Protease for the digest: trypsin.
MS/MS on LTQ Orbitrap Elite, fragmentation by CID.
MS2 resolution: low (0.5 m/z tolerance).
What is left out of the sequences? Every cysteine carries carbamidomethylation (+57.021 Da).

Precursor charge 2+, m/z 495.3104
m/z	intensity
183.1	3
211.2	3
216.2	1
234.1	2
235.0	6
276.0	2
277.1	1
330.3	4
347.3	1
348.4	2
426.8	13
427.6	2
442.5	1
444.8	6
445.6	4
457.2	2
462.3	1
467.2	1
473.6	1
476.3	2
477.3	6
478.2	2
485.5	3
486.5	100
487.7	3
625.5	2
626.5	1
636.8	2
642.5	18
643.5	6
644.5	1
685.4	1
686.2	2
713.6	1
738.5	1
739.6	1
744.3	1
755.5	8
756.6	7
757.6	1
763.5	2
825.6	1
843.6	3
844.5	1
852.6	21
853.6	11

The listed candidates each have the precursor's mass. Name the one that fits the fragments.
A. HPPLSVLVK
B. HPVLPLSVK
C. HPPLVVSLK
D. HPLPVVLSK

HPLPVVLSK, listed as D. How many b and y ions does each candidate match? 7 for A, 6 for B, 8 for C and 11 for D.

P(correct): 0.99
Ions assigned:
y(6): 642.5
y(7): 755.5
y(8): 852.6
y(8)++: 426.8
b(2): 235.0
b(6): 643.5
b(8): 843.6
precursor-H2O++: 486.5
b(6) isotope: 644.5
b(8) isotope: 844.5
y(8) isotope: 853.6